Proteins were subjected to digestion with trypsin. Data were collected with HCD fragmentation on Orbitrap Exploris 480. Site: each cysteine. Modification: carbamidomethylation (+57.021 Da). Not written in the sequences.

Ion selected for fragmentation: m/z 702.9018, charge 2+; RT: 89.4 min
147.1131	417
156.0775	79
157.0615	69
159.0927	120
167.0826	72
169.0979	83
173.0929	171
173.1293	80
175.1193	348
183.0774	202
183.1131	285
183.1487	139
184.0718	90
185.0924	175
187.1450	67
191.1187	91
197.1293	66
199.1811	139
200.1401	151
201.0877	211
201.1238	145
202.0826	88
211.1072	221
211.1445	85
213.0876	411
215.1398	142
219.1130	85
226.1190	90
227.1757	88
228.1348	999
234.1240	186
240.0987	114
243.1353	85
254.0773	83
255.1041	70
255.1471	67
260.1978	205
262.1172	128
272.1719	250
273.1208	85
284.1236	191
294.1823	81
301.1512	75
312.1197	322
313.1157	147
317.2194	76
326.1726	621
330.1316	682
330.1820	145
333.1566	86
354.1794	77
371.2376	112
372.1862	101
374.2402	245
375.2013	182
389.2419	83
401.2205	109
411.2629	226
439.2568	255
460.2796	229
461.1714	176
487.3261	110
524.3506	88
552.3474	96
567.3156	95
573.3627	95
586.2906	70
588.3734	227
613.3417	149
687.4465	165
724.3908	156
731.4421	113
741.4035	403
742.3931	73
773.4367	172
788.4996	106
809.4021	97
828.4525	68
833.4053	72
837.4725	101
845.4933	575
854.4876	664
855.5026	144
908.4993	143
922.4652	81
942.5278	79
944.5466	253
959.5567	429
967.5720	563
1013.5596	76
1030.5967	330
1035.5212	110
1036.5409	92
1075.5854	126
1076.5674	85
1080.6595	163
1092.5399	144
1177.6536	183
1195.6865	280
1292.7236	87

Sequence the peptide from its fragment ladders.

Precursor: m/z 702.9018; charge: 2+; neutral mass: 1403.789 Da.

Starting from water plus a proton (19.018), the y series reads from the C-terminus:
y1 147.1131: +128.0953 = K
y2 260.1978: +113.0847 = L/I
y3 317.2194: +57.0216 = G
y4 374.2402: +57.0208 = G
y5 487.3261: +113.0859 = L/I
y6 588.3734: +101.0473 = T
y7 687.4465: +99.0731 = V
y8 788.4996: +101.0531 = T
y10 959.5567: +171.0571 = a gap that may be G + N (this step gives no order)
y11 1030.5967: +71.0400 = A
y12 1177.6536: +147.0569 = F
Interval from the last y ion to the full peptide (MH+): 227.14 = a gap that may be A + R, or L/I + N, or Q + V (this step gives no order)

b-ion series, N-terminus onward, starting at 1.007 (a proton):
b2 228.1348: +227.1275 = a gap that may be A + R, or L/I + N, or Q + V (this step gives no order)
b3 375.2013: +147.0665 = F

Together the steps give {227.1275}FA{171.0571}TVTLGGLK, with each open stretch written as its mass. Leu and Ile weigh the same, so both are written L.

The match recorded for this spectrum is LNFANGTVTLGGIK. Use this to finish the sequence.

- LN: calculated 227.127, observed 227.1275
- NG: calculated 171.064, observed 171.0571
Calculated mass 1403.777 Da; observed 1403.789 Da.

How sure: 90%
Peaks accounted for: b2 (228.1348); y10 (959.5567); y1 (147.1131); y11 (1030.5967); y4 (374.2402); y6 (588.3734); b2-NH3 (211.1072); y2 (260.1978); y12 (1177.6536); b3 (375.2013); y7 (687.4465); a2 (200.1401); y5 (487.3261); y8 (788.4996); internal NGTV (372.1862); internal NFA (333.1566); internal NGT (273.1208); y10-NH3 (942.5278); y3 (317.2194)
Another precursor seems to contribute: LPDIILQNQVPR, 2+, precursor 703.41. Ions: y1 (175.1193); b2 (211.1445); y2 (272.1719); b3 (326.1726); b4 (439.2568); y5 (613.3417); y6 (741.4035); y7 (854.4876); y8 (967.5720); y9 (1080.6595); y10 (1195.6865)